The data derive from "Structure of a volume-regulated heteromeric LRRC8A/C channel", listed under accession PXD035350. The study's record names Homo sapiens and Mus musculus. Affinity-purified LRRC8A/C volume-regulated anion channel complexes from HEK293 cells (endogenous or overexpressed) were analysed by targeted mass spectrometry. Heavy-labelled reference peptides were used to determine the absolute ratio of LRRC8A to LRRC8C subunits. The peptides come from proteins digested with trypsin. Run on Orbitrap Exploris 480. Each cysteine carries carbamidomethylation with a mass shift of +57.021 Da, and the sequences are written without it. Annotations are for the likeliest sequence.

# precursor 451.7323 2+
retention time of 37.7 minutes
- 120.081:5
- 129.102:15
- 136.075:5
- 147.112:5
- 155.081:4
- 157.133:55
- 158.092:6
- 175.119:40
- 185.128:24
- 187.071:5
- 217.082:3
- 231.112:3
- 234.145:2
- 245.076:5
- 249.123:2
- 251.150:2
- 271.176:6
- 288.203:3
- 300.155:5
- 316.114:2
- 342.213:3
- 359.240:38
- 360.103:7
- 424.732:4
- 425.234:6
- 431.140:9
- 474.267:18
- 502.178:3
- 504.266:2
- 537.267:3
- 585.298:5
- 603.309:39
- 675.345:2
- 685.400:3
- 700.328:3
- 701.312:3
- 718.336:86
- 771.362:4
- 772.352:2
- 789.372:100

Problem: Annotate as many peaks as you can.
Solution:
| m/z | ion |
|---|---|
| 175.119 | y_1 |
| 288.203 | y_2 |
| 359.240 | y_3 |
| 474.267 | y_4 |
| 603.309 | y_5 |
| 718.336 | y_6 |
| 789.372 | y_7 |
| 185.128 | b_2 |
| 300.155 | b_3 |
| 158.092 | y_1-NH3 |
| 271.176 | y_2-NH3 |
| 342.213 | y_3-NH3 |
| 585.298 | y_5-H2O |
| 700.328 | y_6-H2O |
| 701.312 | y_6-NH3 |
| 771.362 | y_7-H2O |
| 772.352 | y_7-NH3 |
| 157.133 | a_2 |
| 187.071 | int(AD) |
| 217.082 | int(DE-CO) |
| 245.076 | int(DE) |
| 316.114 | int(ADE) |
| 360.103 | int(DED) |
| 431.140 | int(ADED) |

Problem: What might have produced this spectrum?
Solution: IADEDALR
Match probability: 99%

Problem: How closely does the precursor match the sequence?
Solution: -0.5 ppm, based on a calculated m/z of 451.7325.

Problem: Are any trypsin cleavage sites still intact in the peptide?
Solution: There are none.